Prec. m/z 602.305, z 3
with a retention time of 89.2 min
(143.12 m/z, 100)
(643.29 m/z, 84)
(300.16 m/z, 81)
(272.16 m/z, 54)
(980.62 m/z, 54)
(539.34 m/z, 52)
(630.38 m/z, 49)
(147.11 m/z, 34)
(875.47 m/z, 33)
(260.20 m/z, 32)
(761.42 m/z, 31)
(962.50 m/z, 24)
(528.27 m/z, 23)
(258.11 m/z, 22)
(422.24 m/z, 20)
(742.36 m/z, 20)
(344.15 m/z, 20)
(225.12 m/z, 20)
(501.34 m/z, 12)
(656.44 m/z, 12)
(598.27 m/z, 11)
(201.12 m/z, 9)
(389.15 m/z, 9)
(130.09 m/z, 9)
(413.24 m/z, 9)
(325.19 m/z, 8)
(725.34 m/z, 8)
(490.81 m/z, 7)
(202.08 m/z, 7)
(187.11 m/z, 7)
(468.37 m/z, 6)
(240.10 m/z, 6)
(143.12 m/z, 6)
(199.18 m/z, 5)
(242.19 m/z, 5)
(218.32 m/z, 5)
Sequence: (cam)-LELDDVTSNMEQIIK [75%]; or none of these [25%]
Precursor neutral mass: 1803.893 Da
Matched peaks:
(143.12 m/z, 100) <a1>
(643.29 m/z, 84) <b5>
(300.16 m/z, 81) <b2>
(272.16 m/z, 54) <a2>
(980.62 m/z, 54) <unknown>
(539.34 m/z, 52) <unknown>
(630.38 m/z, 49) <y5>
(147.11 m/z, 34) <y1>
(875.47 m/z, 33) <y7>
(260.20 m/z, 32) <y2>
(761.42 m/z, 31) <y6>
(962.50 m/z, 24) <y8>
(528.27 m/z, 23) <b4>
(258.11 m/z, 22) <internal EQ>
(422.24 m/z, 20) <unknown>
(742.36 m/z, 20) <b6>
(344.15 m/z, 20) <internal LDD>
(225.12 m/z, 20) <unknown>
(501.34 m/z, 12) <y4>
(656.44 m/z, 12) <unknown>
(598.27 m/z, 11) <unknown>
(201.12 m/z, 9) <internal VT>
(389.15 m/z, 9) <internal MEQ>
(130.09 m/z, 9) <y1-NH3>
(413.24 m/z, 9) <b3>
(325.19 m/z, 8) <unknown>
(725.34 m/z, 8) <unknown>
(490.81 m/z, 7) <unknown>
(202.08 m/z, 7) <internal SN>
(187.11 m/z, 7) <unknown>
(468.37 m/z, 6) <unknown>
(240.10 m/z, 6) <internal EQ-H2O>
(143.12 m/z, 6) <unknown>
(199.18 m/z, 5) <unknown>
(242.19 m/z, 5) <y2-H2O>
(218.32 m/z, 5) <unknown>

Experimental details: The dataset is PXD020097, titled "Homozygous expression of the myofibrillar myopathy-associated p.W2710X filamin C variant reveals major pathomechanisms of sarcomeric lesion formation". The material is from Mus musculus. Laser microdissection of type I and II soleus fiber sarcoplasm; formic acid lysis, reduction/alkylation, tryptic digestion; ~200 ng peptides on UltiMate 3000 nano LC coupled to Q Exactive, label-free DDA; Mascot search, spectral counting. The sample: material: soleus muscle fiber sarcoplasm, laser-microdissected; extract: tryptic digest. Proteolysis was carried out with trypsin. Mass spectrometer: Q Exactive.